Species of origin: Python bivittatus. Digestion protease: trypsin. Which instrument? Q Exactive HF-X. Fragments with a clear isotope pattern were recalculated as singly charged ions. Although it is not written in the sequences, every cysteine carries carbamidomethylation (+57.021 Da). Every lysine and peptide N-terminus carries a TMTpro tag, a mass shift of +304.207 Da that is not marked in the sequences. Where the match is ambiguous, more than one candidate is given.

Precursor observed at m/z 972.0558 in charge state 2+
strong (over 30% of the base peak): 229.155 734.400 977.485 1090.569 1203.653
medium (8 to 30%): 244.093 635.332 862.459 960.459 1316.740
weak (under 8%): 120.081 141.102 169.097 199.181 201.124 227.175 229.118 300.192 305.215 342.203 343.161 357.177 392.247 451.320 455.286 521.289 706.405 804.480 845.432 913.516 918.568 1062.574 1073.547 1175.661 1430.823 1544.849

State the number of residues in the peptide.
Residues: 15.

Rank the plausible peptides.
#1 SENVQDLLLLDVAPL, probability 99%

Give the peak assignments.
229.155 [y2], 300.192 [y3], 392.247 [b1], 521.289 [b2], 635.332 [b3], 734.400 [b4], 862.459 [b5], 977.485 [b6], 1090.569 [b7], 1203.653 [b8], 1316.740 [b9], 1544.849 [b11], 845.432 [b5-NH3], 960.459 [b6-NH3], 1073.547 [b7-NH3], 706.405 [a4], 1062.574 [a7], 1175.661 [a8], 141.102 [AP-CO internal], 169.097 [AP internal], 199.181 [LL-CO internal], 201.124 [DL-CO internal], 227.175 [LL internal], 229.118 [DL internal], 244.093 [EN internal], 342.203 [DLL internal], 343.161 [ENV internal], 357.177 [QDL internal], 455.286 [DLLL internal], 305.215 [tag ion]

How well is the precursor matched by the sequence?
Against the calculated m/z of 972.0547, the error is +1.2 ppm.

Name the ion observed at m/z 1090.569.
m/z 1090.569 is assigned as b7, that is, the first 7 residues (SENVQDL), charge 1+.